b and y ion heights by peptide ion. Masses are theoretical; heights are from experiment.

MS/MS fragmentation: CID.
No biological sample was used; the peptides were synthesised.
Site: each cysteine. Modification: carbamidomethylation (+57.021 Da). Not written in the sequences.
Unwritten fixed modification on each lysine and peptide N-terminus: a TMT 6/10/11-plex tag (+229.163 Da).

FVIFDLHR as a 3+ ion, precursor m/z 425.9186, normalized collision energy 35
156.593 40 = y2^2
175.119 160 = y1
213.135 240 = y3^2
270.648 120 = y4^2
312.178 300 = y2
344.182 669 = y5^2
377.239 70 = b1
400.724 60 = y6^2
425.262 10 = y3
476.307 809 = b2
540.289 719 = y4
551.318 60 = b7^2
589.391 999 = b3
687.357 569 = y5
736.460 70 = b4
851.486 220 = b5
964.570 40 = b6

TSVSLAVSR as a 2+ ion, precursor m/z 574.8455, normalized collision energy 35
175.119 170 = y1
262.151 50 = y2
331.218 190 = b1
361.219 40 = y3
418.250 180 = b2
432.257 120 = y4
517.318 220 = b3
545.341 120 = y5
604.350 240 = b4
632.373 300 = y6
717.434 400 = b5
731.441 200 = y7
788.472 999 = b6
818.473 699 = y8
887.540 649 = b7
974.572 420 = b8

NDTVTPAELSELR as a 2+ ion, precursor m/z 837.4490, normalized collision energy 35
288.203 210 = y2
344.213 140 = b1
457.751 60 = y8^2
459.240 819 = b2
504.278 40 = y4
560.288 210 = b3
617.362 390 = y5
659.356 390 = b4
746.404 30 = y6
760.404 589 = b5
817.441 30 = y7
914.494 569 = y8
928.494 80 = b7
1015.542 430 = y9
1057.536 450 = b8
1114.610 200 = y10
1170.620 140 = b9
1215.658 999 = y11
1257.652 60 = b10
1330.685 140 = y12
1386.695 310 = b11
1499.779 150 = b12

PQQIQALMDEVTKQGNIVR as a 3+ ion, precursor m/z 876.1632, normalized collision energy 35
343.701 123 = y6^2
387.271 61 = y3
455.282 92 = b2
501.314 46 = y4
522.330 77 = y7^2
558.336 169 = y5
572.854 108 = y8^2
583.340 338 = b3
622.388 277 = y9^2
686.394 999 = y6
696.424 277 = b4
744.423 92 = y11^2
809.943 215 = y12^2
824.483 384 = b5
866.485 123 = y13^2
895.520 292 = b6
902.003 61 = y14^2
966.033 200 = y15^2
971.048 215 = b13^2
1008.604 307 = b7
1022.575 277 = y16^2
1035.077 215 = b14^2
1043.652 169 = y7
1063.588 154 = b15^2
1086.604 215 = y17^2
1120.609 277 = b16^2
1139.644 138 = b8
1144.700 261 = y8
1150.633 46 = y18^2
1177.151 215 = b17^2
1226.685 476 = b18^2
1243.768 61 = y9
1254.671 461 = b9
1372.811 61 = y10
1383.714 61 = b10
1482.782 31 = b11
1487.838 61 = y11
1583.830 15 = b12
1618.878 46 = y12
1803.000 31 = y14

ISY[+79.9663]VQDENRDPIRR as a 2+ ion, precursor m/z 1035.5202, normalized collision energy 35
343.254 10 = b1
430.286 30 = b2
463.768 20 = y7^2
541.357 699 = y4
656.384 80 = y5
772.384 20 = b4
812.485 30 = y6
813.872 10 = b11^2
820.881 20 = y12^2
864.397 50 = y13^2
870.414 20 = b12^2
900.443 300 = b5
926.528 140 = y7
948.464 90 = b13^2
1015.470 649 = b6
1055.570 400 = y8
1144.512 120 = b7
1170.597 20 = y9
1258.555 20 = b8
1298.656 10 = y10
1414.656 100 = b9
1529.683 999 = b10
1739.820 10 = b12
1895.921 70 = b13